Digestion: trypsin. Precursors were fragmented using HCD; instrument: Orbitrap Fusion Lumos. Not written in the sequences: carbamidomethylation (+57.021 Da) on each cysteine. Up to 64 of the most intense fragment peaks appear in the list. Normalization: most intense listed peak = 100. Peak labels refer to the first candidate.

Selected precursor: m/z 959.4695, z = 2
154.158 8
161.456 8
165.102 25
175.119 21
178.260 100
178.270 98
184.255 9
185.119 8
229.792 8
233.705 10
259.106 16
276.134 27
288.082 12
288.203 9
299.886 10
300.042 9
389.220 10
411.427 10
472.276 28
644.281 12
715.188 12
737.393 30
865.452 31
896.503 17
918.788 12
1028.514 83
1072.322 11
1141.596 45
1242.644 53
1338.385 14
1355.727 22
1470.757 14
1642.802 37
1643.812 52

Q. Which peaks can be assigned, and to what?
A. y1 +R = 175.119; y2 +L = 288.203; y6 = 737.393; y7 +Q = 865.452; y8 +Y = 1028.514; y9 +L = 1141.596; y10 +T = 1242.644; y11 +L = 1355.727; y12 +D = 1470.757; y14 +DG = 1642.802; b2 +FQ = 276.134; b2-NH3 = 259.106; internal DGD = 288.082; y14 isotope = 1643.812

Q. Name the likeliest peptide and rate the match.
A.
  FQDGDLTLYQSNTFLR [confident]

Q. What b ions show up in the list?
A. b2.

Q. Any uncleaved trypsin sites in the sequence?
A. Missed cleavages: none.

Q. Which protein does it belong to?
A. Glutathione S-transferase (A0A2I3N817, Papio anubis), residues 59 to 74; it is shared, with other genes numbering 2.